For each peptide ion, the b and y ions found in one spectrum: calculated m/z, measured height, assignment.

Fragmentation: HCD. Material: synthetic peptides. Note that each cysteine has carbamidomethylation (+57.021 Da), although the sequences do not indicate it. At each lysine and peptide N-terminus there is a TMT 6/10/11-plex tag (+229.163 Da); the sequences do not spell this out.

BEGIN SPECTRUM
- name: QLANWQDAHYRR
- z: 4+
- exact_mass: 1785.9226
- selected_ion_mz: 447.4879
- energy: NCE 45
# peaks
175.1190   470 y1
247.6453   10 y3++
273.1403   90 y6+++
316.1748   50 y4++
351.6934   200 y5++
358.2288   1000 b1
409.2068   30 y6++
471.3128   420 b2
473.2361   20 y7++
494.2834   30 y3
542.3500   130 b3
656.3929   80 b4
702.3794   20 y5
END SPECTRUM

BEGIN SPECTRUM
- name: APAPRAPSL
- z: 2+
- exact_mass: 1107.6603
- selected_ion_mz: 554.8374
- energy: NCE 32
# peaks
219.1339   30 y2
301.2073   880 b1
316.1867   290 y3
361.7292   270 b5++
387.2238   70 y4
397.2477   170 b6++
404.7374   40 y8++
469.2972   220 b3
489.2901   90 b8++
640.3777   80 y6
711.4148   20 y7
722.4510   20 b5
808.4676   1000 y8
END SPECTRUM

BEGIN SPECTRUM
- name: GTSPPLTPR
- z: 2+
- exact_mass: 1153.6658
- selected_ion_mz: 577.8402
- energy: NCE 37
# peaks
175.1190   230 y1
272.1717   310 y2
287.1917   130 b1
340.7081   20 y6++
373.2194   60 y3
388.2393   240 b2
475.2714   1000 b3
486.3035   20 y4
572.3242   80 b4
583.3562   110 y5
669.3769   40 b5
680.4090   540 y6
767.4410   250 y7
782.4610   650 b6
868.4887   170 y8
883.5087   530 b7
END SPECTRUM

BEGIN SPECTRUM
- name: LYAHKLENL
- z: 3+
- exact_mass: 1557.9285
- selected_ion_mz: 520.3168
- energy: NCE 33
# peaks
132.1019   61 y1
246.1448   182 y2
343.2543   91 b1
357.7104   591 b4++
375.1874   45 y3
488.2715   45 y4
491.7978   91 y6++
506.3176   182 b2
527.3163   30 y7++
536.3394   1000 b5++
577.3547   621 b3
592.8814   303 b6++
657.4027   439 b7++
714.4136   227 b4
845.5294   136 y5
982.5883   30 y6
END SPECTRUM